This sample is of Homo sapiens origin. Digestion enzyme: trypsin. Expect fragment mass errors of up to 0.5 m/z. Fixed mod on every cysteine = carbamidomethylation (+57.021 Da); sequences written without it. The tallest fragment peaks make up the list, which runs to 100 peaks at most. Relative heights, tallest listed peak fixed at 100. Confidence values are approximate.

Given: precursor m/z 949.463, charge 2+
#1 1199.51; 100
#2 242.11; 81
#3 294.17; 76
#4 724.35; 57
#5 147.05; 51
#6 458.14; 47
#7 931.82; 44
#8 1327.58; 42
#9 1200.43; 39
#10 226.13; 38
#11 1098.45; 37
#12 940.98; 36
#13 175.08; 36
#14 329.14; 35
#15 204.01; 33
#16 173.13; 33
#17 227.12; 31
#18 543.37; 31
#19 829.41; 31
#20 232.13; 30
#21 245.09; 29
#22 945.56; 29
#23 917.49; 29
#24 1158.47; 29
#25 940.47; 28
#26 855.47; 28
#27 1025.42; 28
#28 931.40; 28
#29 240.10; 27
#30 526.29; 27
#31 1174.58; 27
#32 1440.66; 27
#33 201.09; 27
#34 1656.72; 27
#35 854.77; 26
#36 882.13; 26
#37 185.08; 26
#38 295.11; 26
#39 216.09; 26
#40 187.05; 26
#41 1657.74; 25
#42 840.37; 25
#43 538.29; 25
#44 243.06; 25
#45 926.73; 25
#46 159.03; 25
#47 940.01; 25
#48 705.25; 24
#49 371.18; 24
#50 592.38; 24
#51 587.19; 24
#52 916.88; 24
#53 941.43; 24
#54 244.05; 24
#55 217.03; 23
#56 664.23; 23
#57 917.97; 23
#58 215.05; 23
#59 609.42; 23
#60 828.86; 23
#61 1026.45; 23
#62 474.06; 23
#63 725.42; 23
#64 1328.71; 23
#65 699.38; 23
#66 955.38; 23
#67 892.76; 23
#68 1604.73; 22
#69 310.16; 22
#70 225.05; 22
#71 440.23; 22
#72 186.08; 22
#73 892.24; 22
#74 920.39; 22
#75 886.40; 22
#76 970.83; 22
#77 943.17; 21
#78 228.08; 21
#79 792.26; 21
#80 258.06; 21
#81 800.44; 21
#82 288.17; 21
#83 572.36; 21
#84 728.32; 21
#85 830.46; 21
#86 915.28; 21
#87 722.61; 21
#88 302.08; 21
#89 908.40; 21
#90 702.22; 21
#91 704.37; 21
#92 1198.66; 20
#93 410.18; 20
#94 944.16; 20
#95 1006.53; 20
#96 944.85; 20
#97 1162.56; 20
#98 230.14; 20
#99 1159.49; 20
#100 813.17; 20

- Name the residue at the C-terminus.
  K (lysine).

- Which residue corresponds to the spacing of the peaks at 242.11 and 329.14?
  The gap is 87.03, which matches serine (S), residue mass 87.03.

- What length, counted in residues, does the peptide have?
  It contains 16 residues.

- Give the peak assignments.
  147.05,y1+ +K
294.17,y2+ +F
538.29,y4+ +ED
724.35,y6+ +SV
1098.45,y9+ +MQD
1199.51,y10+ +T
1327.58,y11+ +K
1440.66,y12+ +L
1656.72,y14+ +SE
828.86,y14++
242.11,b2+ +LQ
329.14,b3+ +S
458.14,b4+ +E
699.38,b6+ +LK
800.44,b7+ +T
931.40,b8+ +M
1174.58,b10+ +QD
1604.73,b14+
225.05,b2-NH3+
440.23,b4-H2O+
940.47,p-H2O++
725.42,y6+ isotope
1200.43,y10+ isotope
1328.71,y11+ isotope
1657.74,y14+ isotope

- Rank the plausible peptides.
  LQSELKTMQDSVEDFK
Confidence in the match: high, 99%

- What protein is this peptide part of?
  Keratin, type II cytoskeletal 4 (KRT4, P19013), residues 209 to 224.